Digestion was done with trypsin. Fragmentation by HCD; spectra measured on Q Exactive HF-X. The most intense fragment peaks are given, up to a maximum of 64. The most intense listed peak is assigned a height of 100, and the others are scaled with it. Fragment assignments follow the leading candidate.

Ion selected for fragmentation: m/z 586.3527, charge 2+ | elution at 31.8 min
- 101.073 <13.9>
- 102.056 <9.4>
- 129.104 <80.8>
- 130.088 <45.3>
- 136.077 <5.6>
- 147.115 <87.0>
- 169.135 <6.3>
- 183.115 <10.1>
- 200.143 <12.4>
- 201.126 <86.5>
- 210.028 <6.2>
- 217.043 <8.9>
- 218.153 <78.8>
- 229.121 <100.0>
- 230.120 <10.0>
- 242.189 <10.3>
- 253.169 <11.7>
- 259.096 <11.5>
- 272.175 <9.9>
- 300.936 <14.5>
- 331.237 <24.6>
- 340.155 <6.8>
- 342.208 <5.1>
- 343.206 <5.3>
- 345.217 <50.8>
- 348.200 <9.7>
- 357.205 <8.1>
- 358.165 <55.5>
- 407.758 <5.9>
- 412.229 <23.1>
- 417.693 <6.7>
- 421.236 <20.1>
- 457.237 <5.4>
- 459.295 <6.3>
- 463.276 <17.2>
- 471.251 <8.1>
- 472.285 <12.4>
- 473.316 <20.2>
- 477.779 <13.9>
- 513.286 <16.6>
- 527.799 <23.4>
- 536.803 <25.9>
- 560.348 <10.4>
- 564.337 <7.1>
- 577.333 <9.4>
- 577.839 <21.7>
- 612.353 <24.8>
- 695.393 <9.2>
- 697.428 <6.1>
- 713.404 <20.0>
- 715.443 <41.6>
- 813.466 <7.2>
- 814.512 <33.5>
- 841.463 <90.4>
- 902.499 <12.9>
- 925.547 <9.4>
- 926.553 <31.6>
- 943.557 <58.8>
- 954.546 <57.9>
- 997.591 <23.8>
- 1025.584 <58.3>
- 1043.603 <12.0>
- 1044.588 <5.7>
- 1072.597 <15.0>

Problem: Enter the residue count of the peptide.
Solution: 10 residues long.

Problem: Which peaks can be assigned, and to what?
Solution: 147.115 is y1 +K; 218.153 is y2 +A; 331.237 is y3 +L; 459.295 is y4 +Q; 560.348 is y5 +T; 902.499 is y8 +NEV; 513.286 is b4; 612.353 is b5 +V; 713.404 is b6 +T; 357.205 is b6²⁺; 841.463 is b7 +Q; 421.236 is b7²⁺; 954.546 is b8 +L; 477.779 is b8²⁺; 1025.584 is b9 +A; 129.104 is y1-H2O; 130.088 is y1-NH3; 200.143 is y2-H2O; 201.126 is y2-NH3; 253.169 is b2-NH3; 695.393 is b6-H2O; 348.200 is b6-H2O²⁺; 412.229 is b7-H2O²⁺; 813.466 is a7; 926.553 is a8; 997.591 is a9; 577.839 is prec-NH3²⁺; 101.073 is Imm-Q; 102.056 is Imm-E

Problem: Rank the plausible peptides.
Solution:
* IRNEVTQLAK (confidence 99%)
Another precursor seems to contribute: VEEVELKPTK (2+, m/z 586.34): 229.121 is b2; 345.217 is y3; 358.165 is b3; 457.237 is b4; 473.316 is y4; 715.443 is y6; 814.512 is y7; 943.557 is y8; 1072.597 is y9